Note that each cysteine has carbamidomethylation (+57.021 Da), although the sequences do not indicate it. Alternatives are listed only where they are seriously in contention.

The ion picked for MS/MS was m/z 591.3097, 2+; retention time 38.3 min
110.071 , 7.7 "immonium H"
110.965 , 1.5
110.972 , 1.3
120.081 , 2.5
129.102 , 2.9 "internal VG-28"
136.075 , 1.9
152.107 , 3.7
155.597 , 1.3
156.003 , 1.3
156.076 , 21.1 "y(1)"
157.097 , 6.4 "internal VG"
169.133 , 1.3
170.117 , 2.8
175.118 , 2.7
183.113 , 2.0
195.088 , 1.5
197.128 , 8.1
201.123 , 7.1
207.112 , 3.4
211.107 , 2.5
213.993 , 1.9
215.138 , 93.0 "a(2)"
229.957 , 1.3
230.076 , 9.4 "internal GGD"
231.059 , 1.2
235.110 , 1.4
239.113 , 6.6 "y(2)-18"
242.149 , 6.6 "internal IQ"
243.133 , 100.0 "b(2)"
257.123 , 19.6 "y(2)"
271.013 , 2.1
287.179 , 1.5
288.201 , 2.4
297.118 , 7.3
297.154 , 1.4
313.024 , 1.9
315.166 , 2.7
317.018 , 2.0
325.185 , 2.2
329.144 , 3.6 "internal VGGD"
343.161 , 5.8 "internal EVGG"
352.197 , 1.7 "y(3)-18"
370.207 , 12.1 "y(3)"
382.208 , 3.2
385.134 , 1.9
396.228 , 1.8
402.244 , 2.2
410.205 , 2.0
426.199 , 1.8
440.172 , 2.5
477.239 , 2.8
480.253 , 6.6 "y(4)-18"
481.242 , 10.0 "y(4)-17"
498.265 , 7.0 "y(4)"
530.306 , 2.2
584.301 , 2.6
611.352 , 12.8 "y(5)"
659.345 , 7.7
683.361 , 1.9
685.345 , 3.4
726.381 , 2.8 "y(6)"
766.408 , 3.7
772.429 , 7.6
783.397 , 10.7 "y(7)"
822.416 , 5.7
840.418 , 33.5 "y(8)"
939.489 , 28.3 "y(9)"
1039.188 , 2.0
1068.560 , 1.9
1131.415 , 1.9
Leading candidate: LEVGGDIQLTH
P(correct): 99%
Alternatives: -
Elemental formula: C51H84N14O18
Calculated monoisotopic mass: 1180.6088 Da
Error: -3.3 ppm
Share of listed intensity explained: 75%
Bond coverage: 9 of 10
Order not shown by the fragments: L1-E2

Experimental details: organism=Homo sapiens. MS2 fragmentation method: HCD.